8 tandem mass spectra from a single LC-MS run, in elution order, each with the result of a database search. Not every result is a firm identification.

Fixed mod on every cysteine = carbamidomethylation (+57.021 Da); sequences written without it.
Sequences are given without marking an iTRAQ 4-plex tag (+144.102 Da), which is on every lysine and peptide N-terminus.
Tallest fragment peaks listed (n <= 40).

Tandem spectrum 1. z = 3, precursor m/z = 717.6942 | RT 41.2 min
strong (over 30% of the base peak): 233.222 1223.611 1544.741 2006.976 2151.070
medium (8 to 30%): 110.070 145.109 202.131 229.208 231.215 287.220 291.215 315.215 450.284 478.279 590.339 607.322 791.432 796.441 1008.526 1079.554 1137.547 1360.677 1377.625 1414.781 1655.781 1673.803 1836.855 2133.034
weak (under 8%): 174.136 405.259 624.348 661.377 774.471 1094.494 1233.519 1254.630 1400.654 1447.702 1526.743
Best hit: GLYEPSHGSAPDIAGQNK, carrying a sodium ion in place of a proton (+21.982 Da) at an undetermined site
Estimated confidence: 90%
Source protein: 3-isopropylmalate dehydrogenase (leuB, Q5F8T6); Residues: 274-291; Precursor neutral mass: 2150.061 Da
Interpreted peaks: 291.215 is y1; 405.259 is y2; 590.339 is y4; 661.377 is y5; 1008.526 is y8; 1079.554 is y9; 1223.611 is y11; 1360.677 is y12; 1447.702 is y13; 1544.741 is y14; 1673.803 is y15; 1836.855 is y16; 202.131 is b1; 315.215 is b2; 478.279 is b3; 607.322 is b4; 1377.625 is b12; 1526.743 is y14-H2O; 1655.781 is y15-H2O; 174.136 is a1; 287.220 is a2; 450.284 is a3; 2151.070 is precursor; 110.070 is imm H; 145.109 is whole tag

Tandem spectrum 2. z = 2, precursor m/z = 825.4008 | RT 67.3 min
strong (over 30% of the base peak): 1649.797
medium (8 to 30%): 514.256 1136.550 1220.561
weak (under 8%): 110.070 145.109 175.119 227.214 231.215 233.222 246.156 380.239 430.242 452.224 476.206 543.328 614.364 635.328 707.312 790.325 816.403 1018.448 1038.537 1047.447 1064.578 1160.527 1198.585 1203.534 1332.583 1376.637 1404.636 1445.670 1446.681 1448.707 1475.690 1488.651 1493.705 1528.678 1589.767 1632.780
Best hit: none found
Precursor neutral mass: 1648.787 Da

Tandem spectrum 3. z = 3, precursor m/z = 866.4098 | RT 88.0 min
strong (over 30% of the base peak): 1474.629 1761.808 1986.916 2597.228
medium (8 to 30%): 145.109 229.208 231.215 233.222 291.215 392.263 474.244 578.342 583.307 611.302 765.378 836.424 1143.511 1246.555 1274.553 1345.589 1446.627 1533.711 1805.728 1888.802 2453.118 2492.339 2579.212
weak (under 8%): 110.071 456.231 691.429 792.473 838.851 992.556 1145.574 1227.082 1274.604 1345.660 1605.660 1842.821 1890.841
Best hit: ANSGHPGAPMGMAEMAETLWTK with a sodium ion in place of a proton (+21.982 Da) (unlocalised)
Estimated confidence: 90%
Precursor neutral mass: 2596.208 Da
Interpreted peaks: 291.215 is y1; 392.263 is y2; 578.342 is y3; 691.429 is y4; 792.473 is y5; 992.556 is y7; 1274.604 is y9; 1345.660 is y10; 1533.711 is y12; 1761.808 is y14; 1986.916 is y17; 474.244 is b4; 611.302 is b5; 765.378 is b7; 836.424 is b8; 1474.629 is b14; 1605.660 is b15; 838.851 is b16²⁺; 1805.728 is b17; 456.231 is b4-H2O; 1888.802 is b18-H2O; 583.307 is a5; 1446.627 is a14; 2597.228 is precursor; 110.071 is imm H; 145.109 is whole tag

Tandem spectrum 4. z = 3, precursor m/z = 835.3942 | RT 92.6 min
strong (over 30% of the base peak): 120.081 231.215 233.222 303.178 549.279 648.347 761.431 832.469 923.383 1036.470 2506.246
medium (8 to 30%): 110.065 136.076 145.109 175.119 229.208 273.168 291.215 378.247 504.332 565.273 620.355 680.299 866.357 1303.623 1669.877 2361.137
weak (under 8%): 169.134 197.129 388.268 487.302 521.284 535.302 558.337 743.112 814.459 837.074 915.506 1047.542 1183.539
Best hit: QFEVLATN(+0.98)GDTFLGGEDFDQR
Estimated confidence: 85%
Also possible: something else [15%]
Calculated mass: 2503.1625 Da; Matched intensity: 65%; Source protein: Chaperone protein DnaK (dnaK, Q5F6W5); Residues: 216-236; Precursor neutral mass: 2503.161 Da
Interpreted peaks: 175.119 is y1; 303.178 is y2; 565.273 is y4; 680.299 is y5; 866.357 is y7; 923.383 is y8; 1036.470 is y9; 1183.539 is y10; 273.168 is b1; 549.279 is b3; 648.347 is b4; 761.431 is b5; 832.469 is b6; 814.459 is b6-H2O; 915.506 is b7-H2O; 1303.623 is b11-H2O; 521.284 is a3; 620.355 is a4; 120.081 is imm F; 145.109 is whole tag

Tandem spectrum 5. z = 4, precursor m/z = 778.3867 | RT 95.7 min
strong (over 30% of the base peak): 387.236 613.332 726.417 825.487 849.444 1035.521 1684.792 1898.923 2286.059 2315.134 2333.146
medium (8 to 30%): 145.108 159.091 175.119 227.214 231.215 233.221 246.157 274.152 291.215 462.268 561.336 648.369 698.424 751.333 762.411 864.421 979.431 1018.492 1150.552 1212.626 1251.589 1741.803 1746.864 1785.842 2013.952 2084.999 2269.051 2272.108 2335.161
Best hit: no peptide assigned
Precursor neutral mass: 3109.518 Da

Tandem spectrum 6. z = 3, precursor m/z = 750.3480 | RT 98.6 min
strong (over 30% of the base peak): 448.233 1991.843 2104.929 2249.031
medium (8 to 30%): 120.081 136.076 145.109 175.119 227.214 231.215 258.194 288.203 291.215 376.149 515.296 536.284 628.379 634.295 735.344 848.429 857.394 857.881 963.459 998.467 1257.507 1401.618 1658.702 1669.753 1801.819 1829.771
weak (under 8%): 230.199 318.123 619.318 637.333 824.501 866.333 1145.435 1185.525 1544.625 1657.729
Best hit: LYDTYGFPYDLTADICR and a sodium ion in place of a proton (+21.982 Da), position not fixed by the fragments
Estimated confidence: 90%
Source protein: Alanine--tRNA ligase (alaS, Q5F7C4); Residues: 396-412; Precursor neutral mass: 2248.022 Da
Interpreted peaks: 175.119 is y1; 448.233 is y3; 634.295 is y5; 735.344 is y6; 848.429 is y7; 1991.843 is y16; 258.194 is b1; 536.284 is b3; 637.333 is b4; 1401.618 is b10; 1801.819 is b14; 318.123 is y2-NH3; 619.318 is b4-H2O; 230.199 is a1; 2249.031 is precursor; 120.081 is imm F; 136.076 is imm Y; 145.109 is whole tag

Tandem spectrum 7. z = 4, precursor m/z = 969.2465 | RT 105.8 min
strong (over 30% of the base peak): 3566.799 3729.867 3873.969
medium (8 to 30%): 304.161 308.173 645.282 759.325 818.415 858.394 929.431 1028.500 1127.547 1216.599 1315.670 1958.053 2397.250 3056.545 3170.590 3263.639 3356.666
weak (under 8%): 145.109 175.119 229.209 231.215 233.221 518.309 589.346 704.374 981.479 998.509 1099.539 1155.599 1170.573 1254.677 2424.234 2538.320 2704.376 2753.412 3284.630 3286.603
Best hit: YPLADNPTEAVIVATTRPETLLGDAAVAVNPEDER with a sodium ion in place of a proton (+21.982 Da); the site is not settled
Estimated confidence: 90%
Source protein: Valine--tRNA ligase (valS, Q5F5W0); Residues: 201-235; Precursor neutral mass: 3872.957 Da
Interpreted peaks: 175.119 is y1; 304.161 is y2; 645.282 is y5; 759.325 is y6; 858.394 is y7; 929.431 is y8; 1028.500 is y9; 1099.539 is y10; 1170.573 is y11; 3056.545 is y29; 3170.590 is y30; 3356.666 is y32; 3566.799 is y34; 308.173 is b1; 518.309 is b3; 589.346 is b4; 704.374 is b5; 818.415 is b6; 1216.599 is b10; 1315.670 is b11; 2704.376 is b24; 998.509 is b8-H2O; 1127.547 is b9-H2O; 3873.969 is precursor; 145.109 is whole tag

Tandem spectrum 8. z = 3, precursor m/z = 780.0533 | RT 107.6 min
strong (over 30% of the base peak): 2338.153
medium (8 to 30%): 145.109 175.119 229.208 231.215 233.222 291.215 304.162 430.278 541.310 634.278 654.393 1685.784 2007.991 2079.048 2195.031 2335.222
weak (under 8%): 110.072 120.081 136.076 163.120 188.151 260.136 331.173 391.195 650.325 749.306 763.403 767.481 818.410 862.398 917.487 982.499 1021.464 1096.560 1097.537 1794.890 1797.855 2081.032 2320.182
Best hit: DAPILLLDEATSALDNESER and a sodium ion in place of a proton (+21.982 Da), position not fixed by the fragments
Estimated confidence: 90%
Source protein: ATP-dependent lipid A-core flippase (msbA, Q5F4X8); Residues: 531-550; Precursor neutral mass: 2337.138 Da
Interpreted peaks: 175.119 is y1; 304.162 is y2; 391.195 is y3; 634.278 is y5; 749.306 is y6; 862.398 is y7; 1797.855 is y16; 2007.991 is y18; 2079.048 is y19; 260.136 is b1; 331.173 is b2; 541.310 is b4; 654.393 is b5; 767.481 is b6; 2338.153 is precursor; 145.109 is whole tag

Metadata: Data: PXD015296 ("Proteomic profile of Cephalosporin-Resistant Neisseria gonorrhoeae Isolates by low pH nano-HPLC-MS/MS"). Species of origin: Neisseria gonorrhoeae. Sample conditions: material: cells; medium: GC agar; time: 20 h growth; extract: whole-cell lysate, tryptic peptides; itraq channels: reference strain ATCC 49226 (114) and three cephalosporin-resistant clinical isolates (115, 116, 117). Protein cleavage by trypsin. The data come from Q Exactive.